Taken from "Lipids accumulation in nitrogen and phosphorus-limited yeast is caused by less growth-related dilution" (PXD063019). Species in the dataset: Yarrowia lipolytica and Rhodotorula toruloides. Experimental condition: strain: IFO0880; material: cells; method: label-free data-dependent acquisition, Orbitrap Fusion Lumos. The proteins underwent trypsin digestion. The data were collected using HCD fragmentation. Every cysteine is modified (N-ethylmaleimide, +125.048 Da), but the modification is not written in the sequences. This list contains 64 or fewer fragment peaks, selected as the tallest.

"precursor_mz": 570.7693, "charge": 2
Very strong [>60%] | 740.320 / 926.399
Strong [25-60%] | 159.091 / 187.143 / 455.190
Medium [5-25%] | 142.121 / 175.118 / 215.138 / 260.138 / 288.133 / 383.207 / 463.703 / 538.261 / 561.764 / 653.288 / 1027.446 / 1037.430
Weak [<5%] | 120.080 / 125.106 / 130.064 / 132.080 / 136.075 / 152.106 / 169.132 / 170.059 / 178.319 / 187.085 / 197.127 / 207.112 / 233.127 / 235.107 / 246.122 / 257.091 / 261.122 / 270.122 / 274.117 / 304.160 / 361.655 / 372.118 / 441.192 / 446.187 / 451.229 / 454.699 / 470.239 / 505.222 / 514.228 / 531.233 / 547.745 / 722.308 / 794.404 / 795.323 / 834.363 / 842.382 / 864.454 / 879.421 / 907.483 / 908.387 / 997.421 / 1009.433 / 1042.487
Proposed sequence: LTWSDSFER, probability 0.99
Theoretical neutral mass: 1139.5247 Da
Share of listed intensity explained: 85%
Bond coverage: 8 of 8
Annotated peaks: immonium F at 120.08; immonium W at 159.09; y1 at 175.12; a2 at 187.14; b2-H2O at 197.13; int SF-CO at 207.11; b2 at 215.14; int SF at 235.11; int WS-CO at 246.12; int TW-CO at 260.14; y4-NH3 2+ at 261.12; int TW-H2O at 270.12; int WS at 274.12; int TW at 288.13; y2 at 304.16; y6-H2O 2+ at 361.66; b3-H2O at 383.21; y3 at 451.23; y7-H2O 2+ at 454.70; y7-NH3 2+ at 455.19; y7 2+ at 463.70; b4-H2O at 470.24; y8-H2O 2+ at 505.22; y8 2+ at 514.23; y4 at 538.26; parent-H2O 2+ at 561.76; y5 at 653.29; y6-H2O at 722.31; y6 at 740.32; y7-H2O at 908.39; y7 at 926.40; y8-H2O at 1009.43; y8 at 1027.45